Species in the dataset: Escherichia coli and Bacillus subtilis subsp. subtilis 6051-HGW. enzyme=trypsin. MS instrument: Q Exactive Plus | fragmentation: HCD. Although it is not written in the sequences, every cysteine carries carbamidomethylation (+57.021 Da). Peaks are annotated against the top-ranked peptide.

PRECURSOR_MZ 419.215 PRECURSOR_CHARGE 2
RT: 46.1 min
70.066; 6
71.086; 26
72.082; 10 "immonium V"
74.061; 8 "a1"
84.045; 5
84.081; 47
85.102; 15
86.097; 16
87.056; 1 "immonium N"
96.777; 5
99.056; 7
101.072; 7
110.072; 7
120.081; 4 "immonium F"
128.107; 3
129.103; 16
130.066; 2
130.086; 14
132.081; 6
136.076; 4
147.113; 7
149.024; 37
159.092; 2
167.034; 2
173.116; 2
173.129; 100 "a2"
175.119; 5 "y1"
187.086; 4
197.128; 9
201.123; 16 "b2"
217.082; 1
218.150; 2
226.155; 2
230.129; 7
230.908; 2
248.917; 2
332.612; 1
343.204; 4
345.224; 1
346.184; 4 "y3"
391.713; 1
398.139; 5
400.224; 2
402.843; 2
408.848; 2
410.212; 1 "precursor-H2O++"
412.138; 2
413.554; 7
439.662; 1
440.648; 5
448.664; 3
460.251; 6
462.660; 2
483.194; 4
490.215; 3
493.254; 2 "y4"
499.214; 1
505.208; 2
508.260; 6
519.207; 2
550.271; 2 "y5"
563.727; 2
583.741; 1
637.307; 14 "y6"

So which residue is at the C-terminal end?
Residue: arginine (R).

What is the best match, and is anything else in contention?
* TVSGFGNR [0.99]

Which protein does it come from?
UPF0502 protein YceH (yceH, Q8X8M9, Escherichia coli), residues 70 to 77.

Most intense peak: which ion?
The identity of the m/z 173.129 peak is a2: the first 2 residues (TV), charge 1+, minus CO.

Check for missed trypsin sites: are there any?
There are none.

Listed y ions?
y1, y3, y4, y5 and y6.